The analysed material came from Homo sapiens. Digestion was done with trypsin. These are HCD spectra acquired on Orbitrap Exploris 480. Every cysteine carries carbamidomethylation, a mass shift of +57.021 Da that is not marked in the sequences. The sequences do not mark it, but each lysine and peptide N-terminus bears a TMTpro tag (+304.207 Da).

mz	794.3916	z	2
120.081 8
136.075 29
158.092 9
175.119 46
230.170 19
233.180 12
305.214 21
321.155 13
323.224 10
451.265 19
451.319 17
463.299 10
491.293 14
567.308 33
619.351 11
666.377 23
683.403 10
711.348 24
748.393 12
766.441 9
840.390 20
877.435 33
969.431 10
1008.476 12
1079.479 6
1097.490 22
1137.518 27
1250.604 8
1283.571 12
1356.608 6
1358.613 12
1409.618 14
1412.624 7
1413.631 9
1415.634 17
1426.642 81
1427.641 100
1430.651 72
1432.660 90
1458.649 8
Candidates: {"WQEEMELYR": 0.99}
PTMs: only the fixed ones
Formula: C65[13C]7H107N15[15N]2O21S
Mass error: -2.3 ppm
Share of listed intensity explained: 38%
Bonds covered: 8 of 8
Source protein: Apolipoprotein A-I (APOA1, P02647)
Taxon: Homo sapiens
Measured neutral mass: 1586.769 Da
Order taken from the database: none
Matched peaks:
136.075,imm(Y)
158.092,y1-17
175.119,y1
305.214,cleaved tag
321.155,y2-17
451.265,y3
463.299,a1
491.293,b1
619.351,b2
711.348,y5
748.393,b3
840.390,y6
877.435,b4
969.431,y7
1008.476,b5
1079.479,y8-18
1097.490,y8
1137.518,b6
1250.604,b7